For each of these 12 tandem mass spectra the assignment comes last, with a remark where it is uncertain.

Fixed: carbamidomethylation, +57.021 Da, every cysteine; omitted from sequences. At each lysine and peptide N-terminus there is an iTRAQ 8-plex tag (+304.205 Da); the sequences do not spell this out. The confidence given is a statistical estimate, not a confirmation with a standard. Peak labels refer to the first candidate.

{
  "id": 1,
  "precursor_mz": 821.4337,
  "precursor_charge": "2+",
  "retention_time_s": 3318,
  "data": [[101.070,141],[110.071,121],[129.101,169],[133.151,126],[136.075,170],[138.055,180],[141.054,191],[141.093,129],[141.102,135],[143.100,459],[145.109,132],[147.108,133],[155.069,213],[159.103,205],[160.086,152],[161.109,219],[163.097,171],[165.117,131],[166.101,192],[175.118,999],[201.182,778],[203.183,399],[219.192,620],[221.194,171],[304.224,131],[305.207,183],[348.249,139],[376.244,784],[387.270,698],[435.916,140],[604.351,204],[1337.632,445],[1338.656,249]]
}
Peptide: unidentified

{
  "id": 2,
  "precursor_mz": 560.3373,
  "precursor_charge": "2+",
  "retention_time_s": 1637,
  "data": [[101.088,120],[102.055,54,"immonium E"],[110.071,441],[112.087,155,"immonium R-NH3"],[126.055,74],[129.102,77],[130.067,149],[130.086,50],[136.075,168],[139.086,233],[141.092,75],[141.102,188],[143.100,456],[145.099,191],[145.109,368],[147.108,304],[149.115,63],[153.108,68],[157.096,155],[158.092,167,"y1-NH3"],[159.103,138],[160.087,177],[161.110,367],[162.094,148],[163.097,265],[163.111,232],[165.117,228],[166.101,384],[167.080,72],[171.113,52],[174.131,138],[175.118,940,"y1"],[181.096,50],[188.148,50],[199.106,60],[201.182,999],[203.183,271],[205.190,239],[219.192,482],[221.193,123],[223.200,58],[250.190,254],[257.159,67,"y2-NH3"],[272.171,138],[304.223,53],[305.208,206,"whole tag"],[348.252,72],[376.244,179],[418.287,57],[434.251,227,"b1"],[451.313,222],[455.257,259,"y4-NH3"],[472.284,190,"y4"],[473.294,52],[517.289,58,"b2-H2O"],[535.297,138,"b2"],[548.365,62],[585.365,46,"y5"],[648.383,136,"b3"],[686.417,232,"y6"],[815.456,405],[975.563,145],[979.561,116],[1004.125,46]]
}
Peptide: ETIPTVR [60%]

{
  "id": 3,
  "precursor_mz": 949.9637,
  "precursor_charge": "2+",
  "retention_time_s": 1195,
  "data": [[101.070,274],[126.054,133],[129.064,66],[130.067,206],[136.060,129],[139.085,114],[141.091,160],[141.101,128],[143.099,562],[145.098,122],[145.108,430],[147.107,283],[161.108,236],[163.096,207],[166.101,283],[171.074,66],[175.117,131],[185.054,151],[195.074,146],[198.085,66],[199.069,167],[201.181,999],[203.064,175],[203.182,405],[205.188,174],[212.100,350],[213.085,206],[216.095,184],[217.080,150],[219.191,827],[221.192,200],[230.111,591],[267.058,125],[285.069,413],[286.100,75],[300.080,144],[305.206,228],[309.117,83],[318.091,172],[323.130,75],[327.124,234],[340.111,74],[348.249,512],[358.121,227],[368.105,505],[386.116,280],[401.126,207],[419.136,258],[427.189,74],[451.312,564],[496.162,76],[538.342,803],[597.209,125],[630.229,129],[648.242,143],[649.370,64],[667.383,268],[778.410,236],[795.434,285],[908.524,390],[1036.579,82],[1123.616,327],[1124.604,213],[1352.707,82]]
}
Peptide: none found

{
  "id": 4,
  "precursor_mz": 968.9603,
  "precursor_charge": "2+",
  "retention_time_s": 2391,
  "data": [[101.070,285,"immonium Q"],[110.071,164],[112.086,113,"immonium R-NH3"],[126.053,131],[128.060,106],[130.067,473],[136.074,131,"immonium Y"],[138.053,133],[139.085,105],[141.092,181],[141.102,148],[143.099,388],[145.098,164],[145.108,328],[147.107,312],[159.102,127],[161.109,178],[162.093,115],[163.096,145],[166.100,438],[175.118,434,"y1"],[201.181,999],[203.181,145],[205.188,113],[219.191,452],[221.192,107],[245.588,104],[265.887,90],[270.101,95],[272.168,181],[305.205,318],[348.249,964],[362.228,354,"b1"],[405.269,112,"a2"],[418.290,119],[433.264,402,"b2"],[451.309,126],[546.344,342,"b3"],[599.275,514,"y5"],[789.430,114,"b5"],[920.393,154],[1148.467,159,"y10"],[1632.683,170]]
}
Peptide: GALQDGTEFDSSYSR [85%]
Source protein: peptidylprolyl isomerase (Dmel\CG14715, Q9VGK3); Location: 50-64; Residues the ladder does not order: Q4-D5, G6-D10, S11-S14

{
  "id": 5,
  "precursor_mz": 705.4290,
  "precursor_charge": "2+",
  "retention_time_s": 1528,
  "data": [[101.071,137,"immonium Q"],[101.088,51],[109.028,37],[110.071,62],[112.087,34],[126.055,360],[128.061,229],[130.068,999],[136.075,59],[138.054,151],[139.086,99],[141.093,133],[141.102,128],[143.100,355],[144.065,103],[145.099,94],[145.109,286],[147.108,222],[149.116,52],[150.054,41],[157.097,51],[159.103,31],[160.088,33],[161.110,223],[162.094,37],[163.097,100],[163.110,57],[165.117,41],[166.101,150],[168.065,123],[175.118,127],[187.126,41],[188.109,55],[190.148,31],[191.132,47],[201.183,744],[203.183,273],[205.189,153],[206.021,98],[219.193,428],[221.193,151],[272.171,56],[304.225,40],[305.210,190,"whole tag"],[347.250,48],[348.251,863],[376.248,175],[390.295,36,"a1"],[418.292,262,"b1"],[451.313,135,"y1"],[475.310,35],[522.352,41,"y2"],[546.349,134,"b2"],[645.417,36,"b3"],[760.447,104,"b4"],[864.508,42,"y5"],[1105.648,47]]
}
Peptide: LQVDQAK [85%]
Source protein: Phosphate carrier protein, mitochondrial (Mpcp2, Q9XZE4); Location: 90-96; Residues the ladder does not order: none

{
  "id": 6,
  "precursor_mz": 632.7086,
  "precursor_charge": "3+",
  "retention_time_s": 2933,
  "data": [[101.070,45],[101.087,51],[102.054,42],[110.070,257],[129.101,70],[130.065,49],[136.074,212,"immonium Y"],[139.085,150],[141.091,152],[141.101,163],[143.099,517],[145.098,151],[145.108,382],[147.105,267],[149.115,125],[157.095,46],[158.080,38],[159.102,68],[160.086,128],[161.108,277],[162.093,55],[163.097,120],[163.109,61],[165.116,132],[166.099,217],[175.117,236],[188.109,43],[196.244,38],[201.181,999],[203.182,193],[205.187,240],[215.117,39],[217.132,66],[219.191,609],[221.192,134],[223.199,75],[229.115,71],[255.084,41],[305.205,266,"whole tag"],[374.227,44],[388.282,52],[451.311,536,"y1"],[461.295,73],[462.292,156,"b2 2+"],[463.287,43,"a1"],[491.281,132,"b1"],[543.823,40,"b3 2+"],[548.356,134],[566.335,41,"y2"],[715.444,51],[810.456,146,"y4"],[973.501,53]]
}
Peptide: WKYPFDK [60%]

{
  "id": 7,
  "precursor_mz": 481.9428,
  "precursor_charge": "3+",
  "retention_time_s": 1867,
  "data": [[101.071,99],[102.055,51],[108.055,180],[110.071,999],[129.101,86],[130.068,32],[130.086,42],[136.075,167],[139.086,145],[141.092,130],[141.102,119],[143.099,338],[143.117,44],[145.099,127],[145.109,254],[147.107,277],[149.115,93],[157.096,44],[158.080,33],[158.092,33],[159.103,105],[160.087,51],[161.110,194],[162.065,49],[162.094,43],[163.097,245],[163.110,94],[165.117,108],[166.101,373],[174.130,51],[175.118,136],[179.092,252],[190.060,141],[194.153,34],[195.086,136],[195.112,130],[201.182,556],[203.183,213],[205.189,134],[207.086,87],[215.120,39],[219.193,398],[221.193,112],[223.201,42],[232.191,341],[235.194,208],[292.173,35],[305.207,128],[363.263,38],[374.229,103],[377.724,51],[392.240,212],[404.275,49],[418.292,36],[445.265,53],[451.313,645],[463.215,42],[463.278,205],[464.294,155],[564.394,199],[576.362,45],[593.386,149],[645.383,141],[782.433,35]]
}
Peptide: no reliable match

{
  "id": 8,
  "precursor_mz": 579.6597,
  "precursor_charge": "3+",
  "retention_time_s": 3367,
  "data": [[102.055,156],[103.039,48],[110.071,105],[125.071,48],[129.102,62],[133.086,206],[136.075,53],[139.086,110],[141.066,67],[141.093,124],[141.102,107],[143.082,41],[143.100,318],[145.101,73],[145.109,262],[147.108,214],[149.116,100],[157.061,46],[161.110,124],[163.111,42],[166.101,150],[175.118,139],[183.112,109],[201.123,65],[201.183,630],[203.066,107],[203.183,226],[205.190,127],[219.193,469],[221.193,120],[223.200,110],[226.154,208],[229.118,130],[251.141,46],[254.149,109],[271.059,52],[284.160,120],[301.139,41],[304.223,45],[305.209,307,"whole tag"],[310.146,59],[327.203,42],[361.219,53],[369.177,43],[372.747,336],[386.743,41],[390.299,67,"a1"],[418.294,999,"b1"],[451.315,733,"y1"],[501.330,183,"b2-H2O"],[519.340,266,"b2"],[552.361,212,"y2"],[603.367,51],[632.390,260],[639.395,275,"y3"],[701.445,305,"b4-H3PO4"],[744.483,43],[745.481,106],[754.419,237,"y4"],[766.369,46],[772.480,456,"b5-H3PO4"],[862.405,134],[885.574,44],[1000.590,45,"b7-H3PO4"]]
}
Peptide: LTLS(+79.97)ALDSTK [98%]
Residues the ladder does not order: L3-L6

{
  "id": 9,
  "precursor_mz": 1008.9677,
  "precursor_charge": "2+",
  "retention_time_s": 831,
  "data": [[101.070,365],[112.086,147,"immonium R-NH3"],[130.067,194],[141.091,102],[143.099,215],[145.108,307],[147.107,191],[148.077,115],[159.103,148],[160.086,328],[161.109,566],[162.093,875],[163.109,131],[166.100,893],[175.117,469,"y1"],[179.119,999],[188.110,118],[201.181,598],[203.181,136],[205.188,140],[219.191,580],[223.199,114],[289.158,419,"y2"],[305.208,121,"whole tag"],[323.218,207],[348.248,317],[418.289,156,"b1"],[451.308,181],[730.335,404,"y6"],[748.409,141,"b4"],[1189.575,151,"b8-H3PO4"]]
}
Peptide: INTDERSS(+79.97)PTNENR [75%] / INTDERS(+79.97)SPTNENR [5%]
Localization is not certain.

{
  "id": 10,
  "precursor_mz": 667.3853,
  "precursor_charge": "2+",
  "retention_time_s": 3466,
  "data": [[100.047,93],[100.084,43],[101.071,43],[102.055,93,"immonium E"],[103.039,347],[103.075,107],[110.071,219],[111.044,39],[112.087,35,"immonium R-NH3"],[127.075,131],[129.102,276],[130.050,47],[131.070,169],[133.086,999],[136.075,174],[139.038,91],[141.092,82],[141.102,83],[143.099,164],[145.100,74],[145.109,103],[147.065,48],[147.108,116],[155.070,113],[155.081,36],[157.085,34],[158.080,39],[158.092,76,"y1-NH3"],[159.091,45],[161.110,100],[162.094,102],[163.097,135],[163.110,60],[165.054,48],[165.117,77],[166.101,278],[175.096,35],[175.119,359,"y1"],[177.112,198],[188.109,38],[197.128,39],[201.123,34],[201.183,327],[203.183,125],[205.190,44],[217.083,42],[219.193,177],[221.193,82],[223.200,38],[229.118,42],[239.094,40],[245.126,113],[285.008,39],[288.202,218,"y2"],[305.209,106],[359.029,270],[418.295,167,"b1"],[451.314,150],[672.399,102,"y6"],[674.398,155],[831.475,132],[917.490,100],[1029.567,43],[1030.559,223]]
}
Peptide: LEDLAAEIR [50%]

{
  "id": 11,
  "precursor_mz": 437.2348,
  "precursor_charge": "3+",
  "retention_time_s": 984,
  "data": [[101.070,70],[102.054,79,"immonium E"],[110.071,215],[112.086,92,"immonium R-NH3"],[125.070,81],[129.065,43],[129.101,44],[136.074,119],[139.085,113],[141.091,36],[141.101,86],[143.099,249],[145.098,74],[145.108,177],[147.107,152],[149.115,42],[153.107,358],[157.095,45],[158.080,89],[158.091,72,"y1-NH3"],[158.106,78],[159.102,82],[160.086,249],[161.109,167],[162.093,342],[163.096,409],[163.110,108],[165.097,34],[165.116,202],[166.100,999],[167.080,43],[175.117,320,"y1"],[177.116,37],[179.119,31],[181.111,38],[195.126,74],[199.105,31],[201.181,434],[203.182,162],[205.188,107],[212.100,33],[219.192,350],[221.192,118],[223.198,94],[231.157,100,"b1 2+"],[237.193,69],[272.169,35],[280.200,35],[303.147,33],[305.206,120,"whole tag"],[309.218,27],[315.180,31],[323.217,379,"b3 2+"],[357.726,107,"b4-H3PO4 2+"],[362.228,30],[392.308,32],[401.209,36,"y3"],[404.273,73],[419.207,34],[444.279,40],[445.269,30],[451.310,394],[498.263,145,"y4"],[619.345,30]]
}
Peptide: RLAS(+79.97)PPER [55%]

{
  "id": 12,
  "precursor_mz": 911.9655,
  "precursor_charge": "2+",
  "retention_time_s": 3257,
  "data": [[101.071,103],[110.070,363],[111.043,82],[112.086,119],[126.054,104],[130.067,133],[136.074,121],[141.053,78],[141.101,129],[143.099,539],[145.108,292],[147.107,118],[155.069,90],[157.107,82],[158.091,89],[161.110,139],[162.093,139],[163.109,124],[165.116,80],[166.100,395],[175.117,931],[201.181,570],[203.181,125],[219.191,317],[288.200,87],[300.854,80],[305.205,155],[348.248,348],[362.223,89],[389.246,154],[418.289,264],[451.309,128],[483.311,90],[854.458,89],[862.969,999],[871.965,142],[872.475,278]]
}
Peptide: unidentified

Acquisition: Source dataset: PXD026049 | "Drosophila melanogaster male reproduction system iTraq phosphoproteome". organism=Drosophila melanogaster. The study asks how Wolbachia (wMel) infection changes the phosphoproteome of the male reproductive system of Drosophila melanogaster, in relation to spermatogenesis. Male reproductive systems from Wolbachia-infected flies and uninfected (Wolbachia-free) flies were compared in three biological replicates each using iTRAQ labelling and phosphopeptide enrichment. Male reproductive systems (testis, accessory gland, ejaculatory duct and bulb) dissected; proteins extracted, digested, iTRAQ-labelled, phosphopeptides enriched with TiO2; LC-MS/MS on Q Exactive HF. The sample: material: male reproductive system (testis, accessory gland, ejaculatory duct, ejaculatory bulb); extract: TiO2 phosphopeptide enrichment; mixed conditions: Wolbachia wMel-infected and uninfected males, 3 replicates each. For digestion, trypsin was used. Instrument used: Q Exactive HF. Fragmentation used: HCD.